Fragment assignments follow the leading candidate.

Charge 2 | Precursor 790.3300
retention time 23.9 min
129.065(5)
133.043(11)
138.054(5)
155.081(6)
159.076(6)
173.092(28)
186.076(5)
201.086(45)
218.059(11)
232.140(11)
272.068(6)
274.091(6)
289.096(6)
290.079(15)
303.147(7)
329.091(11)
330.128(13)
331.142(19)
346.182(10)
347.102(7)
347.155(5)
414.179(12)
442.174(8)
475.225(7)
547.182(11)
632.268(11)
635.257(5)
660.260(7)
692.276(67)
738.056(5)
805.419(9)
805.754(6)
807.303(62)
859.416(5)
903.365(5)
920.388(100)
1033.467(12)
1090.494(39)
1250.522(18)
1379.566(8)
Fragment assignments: 232.140 -> y2 +GR, 346.182 -> y3 +N, 475.225 -> y4 +E, 635.257 -> y5 +C(+57.02), 692.276 -> y6 +G, 807.303 -> y7 +N(+0.98), 920.388 -> y8 +L, 1033.467 -> y9 +I, 1090.494 -> y10 +G, 1250.522 -> y11 +C(+57.02), 1379.566 -> y12 +E, 201.086 -> b2 +AE, 330.128 -> b3 +E, 547.182 -> b5 +C(+57.02)G, 660.260 -> b6 +I, 903.365 -> y8-NH3, 173.092 -> a2, 632.268 -> a6, 218.059 -> int(C(+57.02)G), 272.068 -> int(EC(+57.02)-H2O), 290.079 -> int(EC(+57.02)), 329.091 -> int(EC(+57.02)G-H2O), 331.142 -> int(C(+57.02)GI), 347.102 -> int(EC(+57.02)G), 133.043 -> imm(C(cam))
Likeliest peptide: AEEC(+57.02)GILN(+0.98)GC(+57.02)ENGR
Confidence: 99%
Modifications: carbamidomethylation on C4, deamidation on N8 and carbamidomethylation on C10 | Elemental formula: C60H98N20O26S2 | Precursor mass error: +3.3 ppm | Intensity explained: 85% | Precursor neutral mass: 1578.645 Da

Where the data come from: Species of origin: Homo sapiens. Sample conditions: material: urine; clinical group: healthy; extract: protein fraction (ultrafiltration retentate, digested); fraction: fraction 3-5; method: LC-MS/MS, Q Exactive. Fragmentation type: HCD.